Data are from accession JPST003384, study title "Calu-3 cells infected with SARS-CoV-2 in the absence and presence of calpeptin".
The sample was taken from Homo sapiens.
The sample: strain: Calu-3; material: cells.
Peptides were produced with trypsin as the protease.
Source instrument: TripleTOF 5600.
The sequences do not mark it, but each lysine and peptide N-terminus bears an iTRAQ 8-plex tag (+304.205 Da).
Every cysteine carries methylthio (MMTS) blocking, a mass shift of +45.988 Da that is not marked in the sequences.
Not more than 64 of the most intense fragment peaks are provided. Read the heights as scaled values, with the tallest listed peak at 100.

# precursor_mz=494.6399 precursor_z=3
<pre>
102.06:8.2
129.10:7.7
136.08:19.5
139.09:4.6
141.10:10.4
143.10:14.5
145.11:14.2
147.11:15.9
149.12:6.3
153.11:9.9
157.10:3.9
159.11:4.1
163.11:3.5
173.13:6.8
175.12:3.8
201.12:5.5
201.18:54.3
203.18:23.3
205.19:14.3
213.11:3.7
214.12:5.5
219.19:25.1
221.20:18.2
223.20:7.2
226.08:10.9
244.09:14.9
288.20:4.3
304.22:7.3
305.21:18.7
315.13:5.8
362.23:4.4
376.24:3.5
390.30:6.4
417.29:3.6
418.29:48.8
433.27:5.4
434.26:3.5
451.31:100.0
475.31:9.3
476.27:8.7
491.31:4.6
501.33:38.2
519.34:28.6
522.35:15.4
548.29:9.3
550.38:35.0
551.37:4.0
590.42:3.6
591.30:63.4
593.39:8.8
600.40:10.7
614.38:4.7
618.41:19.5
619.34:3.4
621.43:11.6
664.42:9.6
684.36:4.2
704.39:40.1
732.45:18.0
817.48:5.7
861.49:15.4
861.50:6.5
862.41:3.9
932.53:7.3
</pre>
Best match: LTVNEAVK (confidence 99%)
PTMs: only the fixed ones
Calculated monoisotopic mass: 1480.9075 Da
Explained intensity: 38%
Bonds covered: 7 of 7
Protein: Plectin (PLEC, Q15149)
Protein's organism: Homo sapiens
Neutral mass: 1480.898 Da
Residues whose order the peaks leave open: none
What each peak is: imm. E at 102.06; internal NEA at 315.13; a1 at 390.30; b1 at 418.29; y1 at 451.31; b2-H2O at 501.33; b2 at 519.34; y2 at 550.38; a3 at 590.42; b3-H2O at 600.40; b3 at 618.41; y3 at 621.43; b4 at 732.45; b5 at 861.50; b6 at 932.53